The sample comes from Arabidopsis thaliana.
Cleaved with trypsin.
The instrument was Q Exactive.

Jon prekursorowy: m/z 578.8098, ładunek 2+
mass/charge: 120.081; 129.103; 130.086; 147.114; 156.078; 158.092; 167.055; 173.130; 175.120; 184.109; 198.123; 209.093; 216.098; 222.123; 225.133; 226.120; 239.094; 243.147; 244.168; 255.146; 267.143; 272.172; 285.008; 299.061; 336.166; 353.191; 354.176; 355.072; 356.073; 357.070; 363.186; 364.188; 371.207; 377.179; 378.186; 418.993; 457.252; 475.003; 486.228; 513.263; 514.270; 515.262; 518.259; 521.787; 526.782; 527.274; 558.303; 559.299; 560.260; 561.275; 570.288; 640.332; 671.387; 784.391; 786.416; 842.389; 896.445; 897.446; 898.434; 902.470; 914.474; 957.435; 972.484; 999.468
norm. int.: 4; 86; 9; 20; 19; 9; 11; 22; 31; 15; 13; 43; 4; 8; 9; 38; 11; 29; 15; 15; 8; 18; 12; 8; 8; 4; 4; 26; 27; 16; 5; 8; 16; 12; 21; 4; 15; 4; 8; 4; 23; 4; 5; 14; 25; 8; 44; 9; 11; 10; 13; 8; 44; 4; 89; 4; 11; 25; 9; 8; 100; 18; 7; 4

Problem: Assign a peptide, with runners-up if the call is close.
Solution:
#1 NKQDITGQPR 99%

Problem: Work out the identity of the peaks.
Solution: 158.092 is y(1)-NH3 | 175.120 is y(1) | 225.133 is b(2)-H2O | 226.120 is b(2)-NH3 | 243.147 is b(2) | 255.146 is y(2)-NH3 | 272.172 is y(2) | 353.191 is b(3)-H2O | 354.176 is b(3)-NH3 | 371.207 is b(3) | 457.252 is y(4) | 486.228 is b(4) | 521.787 is y(9)++ | 558.303 is y(5) | 671.387 is y(6) | 786.416 is y(7) | 897.446 is y(8)-NH3 | 914.474 is y(8)